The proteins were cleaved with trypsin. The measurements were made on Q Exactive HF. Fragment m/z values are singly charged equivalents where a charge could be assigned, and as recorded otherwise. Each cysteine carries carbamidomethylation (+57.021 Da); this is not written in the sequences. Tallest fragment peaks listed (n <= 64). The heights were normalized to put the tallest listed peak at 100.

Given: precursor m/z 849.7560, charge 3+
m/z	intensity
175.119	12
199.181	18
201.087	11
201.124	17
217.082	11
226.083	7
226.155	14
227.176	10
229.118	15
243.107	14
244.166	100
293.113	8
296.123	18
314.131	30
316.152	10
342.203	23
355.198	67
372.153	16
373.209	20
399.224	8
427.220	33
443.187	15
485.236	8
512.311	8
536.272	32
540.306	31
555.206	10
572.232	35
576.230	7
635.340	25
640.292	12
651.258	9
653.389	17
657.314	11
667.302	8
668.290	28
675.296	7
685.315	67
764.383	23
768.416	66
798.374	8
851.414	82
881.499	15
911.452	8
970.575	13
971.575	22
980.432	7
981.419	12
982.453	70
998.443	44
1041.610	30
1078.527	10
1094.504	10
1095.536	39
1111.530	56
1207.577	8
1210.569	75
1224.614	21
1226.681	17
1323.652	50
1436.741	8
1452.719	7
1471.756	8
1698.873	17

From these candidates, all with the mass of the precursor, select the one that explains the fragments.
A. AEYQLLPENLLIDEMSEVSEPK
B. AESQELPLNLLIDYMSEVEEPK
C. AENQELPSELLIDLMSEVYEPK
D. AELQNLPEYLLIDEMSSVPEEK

C

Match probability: 99%
Peaks accounted for: 244.166 [y2], 373.209 [y3], 536.272 [y4], 635.340 [y5], 764.383 [y6], 851.414 [y7], 982.453 [y8], 1095.536 [y9], 1210.569 [y10], 1323.652 [y11], 1436.741 [y12], 201.087 [b2], 443.187 [b4], 572.232 [b5], 685.315 [b6], 998.443 [b9], 1111.530 [b10], 1224.614 [b11], 1452.719 [b13], 226.155 [y2-H2O], 355.198 [y3-H2O], 555.206 [b5-NH3], 667.302 [b6-H2O], 668.290 [b6-NH3], 980.432 [b9-H2O], 981.419 [b9-NH3], 1094.504 [b10-NH3], 1207.577 [b11-NH3], 199.181 [internal LL-CO], 201.124 [internal ID-CO], 217.082 [internal SE], 227.176 [internal LL], 229.118 [internal ID], 243.107 [internal NQ], 293.113 [internal YE], 316.152 [internal SEV], 342.203 [internal LID], 372.153 [internal ENQ], 427.220 [internal ELPS], 485.236 [internal NQEL], 540.306 [internal PSELL], 653.389 [internal PSELLI]